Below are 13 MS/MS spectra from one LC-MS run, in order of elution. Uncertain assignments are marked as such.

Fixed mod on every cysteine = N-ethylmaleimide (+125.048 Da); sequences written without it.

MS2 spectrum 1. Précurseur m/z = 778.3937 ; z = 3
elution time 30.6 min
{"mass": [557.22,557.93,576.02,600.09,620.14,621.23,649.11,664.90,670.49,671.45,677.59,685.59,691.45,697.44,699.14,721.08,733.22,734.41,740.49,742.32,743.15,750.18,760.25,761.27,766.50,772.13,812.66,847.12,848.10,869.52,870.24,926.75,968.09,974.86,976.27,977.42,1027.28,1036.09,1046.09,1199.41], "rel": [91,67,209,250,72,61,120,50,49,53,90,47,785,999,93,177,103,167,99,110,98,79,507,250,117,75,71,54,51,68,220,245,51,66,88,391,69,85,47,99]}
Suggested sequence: LEHTINNLGVQHENLSAAESR selected as M+1
Conf.: 98%
Other possibilities: n/a
Chemical formula: C97H158N32O35; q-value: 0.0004; Measured neutral mass: 2332.159 Da (M+1 peak)
Peak annotations:
mz,ion
620.14,y6
733.22,y7
557.22,y10(2+)
699.14,y13(2+)
870.24,y16(2+)
926.75,y17(2+)
977.42,y18(2+)
697.44,y19(3+)
740.49,y20(3+)
1036.09,b19(2+)
968.09,y18-H2O(2+)
734.41,b13-H2O(2+) or y20-H2O(3+)
772.13,parent-H2O(3+)

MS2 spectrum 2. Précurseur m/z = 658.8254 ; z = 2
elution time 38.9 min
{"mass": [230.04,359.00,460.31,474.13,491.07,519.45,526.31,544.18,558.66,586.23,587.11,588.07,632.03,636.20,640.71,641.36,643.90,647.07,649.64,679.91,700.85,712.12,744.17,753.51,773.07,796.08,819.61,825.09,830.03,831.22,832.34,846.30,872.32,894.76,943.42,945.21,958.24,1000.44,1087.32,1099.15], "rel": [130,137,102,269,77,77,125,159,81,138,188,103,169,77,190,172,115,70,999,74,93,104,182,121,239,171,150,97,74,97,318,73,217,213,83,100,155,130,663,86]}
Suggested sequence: TQSGAVWLDPN(+0.98)K
Conf.: 95%
Other possibilities: n/a
Chemical formula: C58H89N15O20; Mass error: -3.5 ppm; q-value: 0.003; Measured neutral mass: 1315.636 Da
Peak annotations:
mz,ion
359.00,y3
474.13,y4
587.11,y5
773.07,y6
872.32,y7
943.42,y8
1000.44,y9
1087.32,y10
230.04,b2
544.18,b6
958.24,b9
712.12,b7-H2O
649.64,parent-H2O(2+)

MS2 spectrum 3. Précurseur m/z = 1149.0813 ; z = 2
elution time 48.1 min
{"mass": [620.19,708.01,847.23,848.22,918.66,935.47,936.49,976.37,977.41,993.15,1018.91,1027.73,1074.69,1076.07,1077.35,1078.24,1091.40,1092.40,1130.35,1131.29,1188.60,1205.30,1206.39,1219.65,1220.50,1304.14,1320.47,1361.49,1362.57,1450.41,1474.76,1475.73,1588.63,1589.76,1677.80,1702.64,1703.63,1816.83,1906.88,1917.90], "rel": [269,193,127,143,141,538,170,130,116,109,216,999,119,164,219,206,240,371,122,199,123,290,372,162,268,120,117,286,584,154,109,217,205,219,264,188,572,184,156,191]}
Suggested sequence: LEHTINNLGVQTENLSAAESR selected as M+1
Conf.: 60%
Other possibilities: LEHTINNLGVQTEN(+0.98)LSAAESR 25%; LEHTINNLGVQ(+0.98)TENLSAAESR 10%
Measured neutral mass: 2296.148 Da (M+1 peak)
Peak annotations for the leading candidate:
mz,ion
620.19,y6
847.23,y8
976.37,y9
1077.35,y10
1205.30,y11
1361.49,y13
1474.76,y14
1588.63,y15
1702.64,y16
1027.73,y19(2+)
1092.40,y20(2+)
935.47,b8
1091.40,b10
1320.47,b12
1816.83,b17-H2O
936.49,b8 isotope
1589.76,y15 isotope

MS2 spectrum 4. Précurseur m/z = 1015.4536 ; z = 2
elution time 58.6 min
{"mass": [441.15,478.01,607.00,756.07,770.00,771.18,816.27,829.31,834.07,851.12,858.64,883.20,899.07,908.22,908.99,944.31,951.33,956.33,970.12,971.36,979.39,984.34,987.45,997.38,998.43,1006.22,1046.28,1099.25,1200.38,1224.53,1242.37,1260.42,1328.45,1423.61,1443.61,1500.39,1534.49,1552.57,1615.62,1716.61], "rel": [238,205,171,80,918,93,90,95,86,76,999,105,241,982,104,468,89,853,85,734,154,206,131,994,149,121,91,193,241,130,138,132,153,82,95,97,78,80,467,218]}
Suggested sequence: TIVTN(+0.98)GDQTDTIYEGMDR
Conf.: 98%
Other possibilities: n/a
Chemical formula: C83H132N22O35S; Mass error: -1.0 ppm; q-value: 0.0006; Measured neutral mass: 2028.893 Da
Peak annotations:
mz,ion
478.01,y4
607.00,y5
770.00,y6
883.20,y7
984.34,y8
1099.25,y9
1200.38,y10
1328.45,y11
1443.61,y12
1500.39,y13
1615.62,y14
1716.61,y15
858.64,y15(2+)
908.22,y16(2+)
1046.28,b10
1260.42,b12
1423.61,b13
1552.57,b14
1242.37,b12-H2O
1534.49,b14-H2O
1006.22,parent-H2O(2+)
771.18,y6 isotope

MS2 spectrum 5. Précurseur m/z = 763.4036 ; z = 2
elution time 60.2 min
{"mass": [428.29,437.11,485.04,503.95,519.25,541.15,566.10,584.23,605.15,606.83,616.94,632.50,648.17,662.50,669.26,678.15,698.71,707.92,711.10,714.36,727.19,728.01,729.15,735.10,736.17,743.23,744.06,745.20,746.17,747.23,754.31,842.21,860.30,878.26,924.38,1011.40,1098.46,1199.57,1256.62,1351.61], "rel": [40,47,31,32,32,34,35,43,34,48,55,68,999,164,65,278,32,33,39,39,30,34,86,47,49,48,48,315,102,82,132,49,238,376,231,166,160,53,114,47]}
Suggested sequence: VAVGTSSYLPNYVR
Conf.: 99%
Other possibilities: n/a
Chemical formula: C69H108N18O21; Mass error: -0.7 ppm; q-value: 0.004; Measured neutral mass: 1524.793 Da
Peak annotations:
mz,ion
437.11,y3
648.17,y5
924.38,y7
1011.40,y8
1098.46,y9
1199.57,y10
1256.62,y11
678.15,y12(2+)
428.29,b5
878.26,b9
1351.61,b13
743.23,y6-H2O
584.23,b7-H2O
860.30,b9-H2O
754.31,parent-H2O(2+)

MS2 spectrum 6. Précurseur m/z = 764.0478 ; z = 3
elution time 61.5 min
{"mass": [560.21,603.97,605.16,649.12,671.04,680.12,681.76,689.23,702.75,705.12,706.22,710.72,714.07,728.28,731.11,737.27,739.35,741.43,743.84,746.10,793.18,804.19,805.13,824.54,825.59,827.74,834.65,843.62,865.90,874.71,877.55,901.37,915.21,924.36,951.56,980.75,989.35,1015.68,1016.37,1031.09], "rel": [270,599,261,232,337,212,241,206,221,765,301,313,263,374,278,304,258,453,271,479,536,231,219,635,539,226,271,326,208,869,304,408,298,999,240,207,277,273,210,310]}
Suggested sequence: IDTIVVSTQHDEFVTPADSSK selected as M+1
Conf.: 99%
Other possibilities: n/a
Chemical formula: C99H157N25O37; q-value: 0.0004; Measured neutral mass: 2289.122 Da (M+1 peak)
Peak annotations:
mz,ion
603.97,y6
705.12,y7
804.19,y8
951.56,y9
731.11,y13(2+)
824.54,y15(2+)
874.71,y16(2+)
924.36,y17(2+)
980.75,y18(2+)
1031.09,y19(2+)
728.28,b7
793.18,b14(2+)
843.62,b15(2+)
706.22,y7 isotope

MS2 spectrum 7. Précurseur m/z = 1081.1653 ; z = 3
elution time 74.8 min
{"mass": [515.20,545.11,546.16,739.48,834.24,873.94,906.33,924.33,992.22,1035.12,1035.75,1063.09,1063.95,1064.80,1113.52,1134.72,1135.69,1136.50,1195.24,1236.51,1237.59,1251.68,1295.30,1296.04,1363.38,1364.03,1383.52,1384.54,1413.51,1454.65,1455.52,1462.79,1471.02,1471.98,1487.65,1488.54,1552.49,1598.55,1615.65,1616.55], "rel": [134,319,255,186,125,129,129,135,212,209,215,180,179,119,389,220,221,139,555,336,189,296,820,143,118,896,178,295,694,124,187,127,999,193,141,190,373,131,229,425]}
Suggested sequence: HYDVHSLYGWSQTRPTYEAMQEVTGER selected as M+1
Conf.: 90%
Other possibilities: n/a
Chemical formula: C142H206N40O46S; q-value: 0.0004; Source protein: Sucrase-isomaltase, intestinal (Mgam, A0A571BF69); Protein's organism: Mus musculus; Measured neutral mass: 3240.474 Da (M+1 peak)
Peak annotations:
mz,ion
992.22,y17(2+)
1113.52,y19(2+)
1195.24,y20(2+)
1251.68,y21(2+)
1295.30,y22(2+)
1364.03,y23(2+)
1471.02,y25(2+)
1552.49,y26(2+)
515.20,b4
739.48,b6
1455.52,b12-H2O
834.24,y14(2+) or b7-H2O
1413.51,y12 or y24(2+)

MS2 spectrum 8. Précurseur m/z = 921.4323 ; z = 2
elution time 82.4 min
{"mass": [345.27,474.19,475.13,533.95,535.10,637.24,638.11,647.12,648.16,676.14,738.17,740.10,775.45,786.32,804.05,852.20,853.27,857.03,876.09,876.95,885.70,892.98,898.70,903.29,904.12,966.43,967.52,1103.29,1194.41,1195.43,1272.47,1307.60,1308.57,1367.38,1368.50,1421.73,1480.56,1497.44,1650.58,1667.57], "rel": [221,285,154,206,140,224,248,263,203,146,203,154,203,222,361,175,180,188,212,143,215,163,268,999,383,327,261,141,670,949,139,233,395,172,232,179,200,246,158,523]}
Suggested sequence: GAYELLCNNTYEGIR selected as M+1
Conf.: 95%
Other possibilities: n/a
Chemical formula: C80H121N21O27S; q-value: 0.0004; Measured neutral mass: 1840.850 Da (M+1 peak)
Peak annotations:
mz,ion
345.27,y3
474.19,y4
637.24,y5
738.17,y6
852.20,y7
966.43,y8
1194.41,y9
1307.60,y10
775.45,y12(2+)
857.03,y13(2+)
533.95,b5
647.12,b6
1103.29,b9
1367.38,b11

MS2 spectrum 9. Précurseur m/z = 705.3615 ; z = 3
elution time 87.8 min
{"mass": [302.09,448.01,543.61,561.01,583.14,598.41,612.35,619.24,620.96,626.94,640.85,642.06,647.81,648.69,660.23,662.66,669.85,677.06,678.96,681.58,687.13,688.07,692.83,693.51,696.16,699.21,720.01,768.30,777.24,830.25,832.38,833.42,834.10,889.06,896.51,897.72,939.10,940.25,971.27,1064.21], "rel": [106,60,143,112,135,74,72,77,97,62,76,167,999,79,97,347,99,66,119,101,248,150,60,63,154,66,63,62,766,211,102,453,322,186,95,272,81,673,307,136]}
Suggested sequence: no peptide assigned
Measured neutral mass: 2113.063 Da

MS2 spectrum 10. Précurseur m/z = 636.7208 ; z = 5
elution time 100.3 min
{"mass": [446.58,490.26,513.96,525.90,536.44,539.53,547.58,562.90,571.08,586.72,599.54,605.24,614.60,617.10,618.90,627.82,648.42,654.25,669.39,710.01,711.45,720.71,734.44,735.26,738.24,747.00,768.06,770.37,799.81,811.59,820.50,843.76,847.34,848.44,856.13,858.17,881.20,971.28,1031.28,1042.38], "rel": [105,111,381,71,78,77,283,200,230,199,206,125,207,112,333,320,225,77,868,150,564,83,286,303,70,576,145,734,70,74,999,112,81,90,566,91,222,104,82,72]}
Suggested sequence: ARENMHNAATLAGMAFANAFLGINHSLAHK selected as M+1
Conf.: 90%
Other possibilities: n/a
Chemical formula: C138H216N44O39S2; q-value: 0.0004; Measured neutral mass: 3178.568 Da (M+1 peak)
Peak annotations:
mz,ion
654.25,y12(2+)
711.45,y13(2+)
747.00,y14(2+)
820.50,y15(2+)
547.58,y15(3+)
856.13,y16(2+)
571.08,y16(3+)
1042.38,y20(2+)
605.24,b11(2+)
669.39,b13(2+)
770.37,b15(2+)
513.96,b15(3+)
843.76,b16(2+)
586.72,b17(3+)
648.42,b19(3+)
811.59,y15-H2O(2+)
735.26,b21(3+) or b14(2+)

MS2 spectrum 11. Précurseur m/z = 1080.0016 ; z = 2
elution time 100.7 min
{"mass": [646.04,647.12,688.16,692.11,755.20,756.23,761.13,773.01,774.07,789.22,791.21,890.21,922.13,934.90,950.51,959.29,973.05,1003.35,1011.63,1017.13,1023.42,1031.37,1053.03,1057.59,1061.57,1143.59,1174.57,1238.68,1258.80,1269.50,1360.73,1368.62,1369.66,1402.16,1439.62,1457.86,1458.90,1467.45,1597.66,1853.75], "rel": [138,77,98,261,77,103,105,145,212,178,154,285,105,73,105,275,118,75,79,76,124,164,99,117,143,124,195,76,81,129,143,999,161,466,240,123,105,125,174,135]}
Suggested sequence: GGWNFGTAPFTTMVSTSQNR
Conf.: 90%
Other possibilities: n/a
Chemical formula: C94H139N27O30S; Mass error: -0.7 ppm; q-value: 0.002; Measured neutral mass: 2157.989 Da
Peak annotations:
mz,ion
692.11,y6
922.13,y8
1023.42,y9
1368.62,y12
1439.62,y13
1597.66,y15
1467.45,b14
1017.13,b10-H2O
1853.75,b18-NH3
791.21,b8 or y7
1369.66,y12 isotope

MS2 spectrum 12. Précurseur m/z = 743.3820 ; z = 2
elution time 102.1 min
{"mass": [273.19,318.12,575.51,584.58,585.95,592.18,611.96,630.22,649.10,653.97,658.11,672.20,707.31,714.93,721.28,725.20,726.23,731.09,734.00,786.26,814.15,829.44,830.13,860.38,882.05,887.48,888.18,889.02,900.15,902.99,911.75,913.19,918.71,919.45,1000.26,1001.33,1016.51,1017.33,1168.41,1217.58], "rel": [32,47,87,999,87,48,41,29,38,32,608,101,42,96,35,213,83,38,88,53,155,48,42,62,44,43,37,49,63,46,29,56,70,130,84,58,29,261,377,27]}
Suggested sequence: GIFPASVDLTTDLH
Conf.: 99%
Other possibilities: n/a
Chemical formula: C67H104N16O22; Mass error: -1.1 ppm; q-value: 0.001; Measured neutral mass: 1484.749 Da
Peak annotations:
mz,ion
585.95,y5
814.15,y7
913.19,y8
1000.26,y9
1168.41,y11
584.58,y11(2+)
658.11,y12(2+)
714.93,y13(2+)
318.12,b3
672.20,b7
900.15,b9
1001.33,b10
575.51,y11-H2O(2+)
649.10,y12-H2O(2+)
734.00,parent-H2O(2+)

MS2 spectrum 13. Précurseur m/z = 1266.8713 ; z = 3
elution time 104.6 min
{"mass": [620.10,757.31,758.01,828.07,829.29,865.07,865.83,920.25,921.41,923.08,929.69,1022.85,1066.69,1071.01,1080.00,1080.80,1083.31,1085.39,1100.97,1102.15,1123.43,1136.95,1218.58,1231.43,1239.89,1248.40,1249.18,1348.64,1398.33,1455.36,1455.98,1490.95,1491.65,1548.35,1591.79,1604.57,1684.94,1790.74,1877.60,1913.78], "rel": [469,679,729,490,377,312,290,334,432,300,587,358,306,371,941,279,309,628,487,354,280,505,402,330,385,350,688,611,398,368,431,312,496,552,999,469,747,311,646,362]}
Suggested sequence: GGWEWSNADVM(+15.99)NYINWETNPSSSSGNHCGTLSR selected as M+1
Conf.: 90%
Other possibilities: n/a
Chemical formula: C161H229N47O57S2; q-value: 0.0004; Source protein: Regenerating islet-derived protein 3-gamma (Reg3g, O09049); Protein's organism: Mus musculus; Measured neutral mass: 3797.592 Da (M+1 peak)
Peak annotations:
mz,ion
1022.85,y18(2+)
1080.00,y19(2+)
1136.95,y20(2+)
1348.64,y23(2+)
1398.33,y24(2+)
1455.98,y25(2+)
1490.95,y26(2+)
1548.35,y27(2+)
1591.79,y28(2+)
1684.94,y29(2+)
1123.43,y29(3+)
758.01,y14(2+) or y20(3+)
1085.39,b18(2+) or b10-NH3

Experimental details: Proteins were digested with trypsin. MS instrument: Orbitrap Fusion Lumos | fragmentation: CID. Fragment m/z values are accurate only to about 0.5.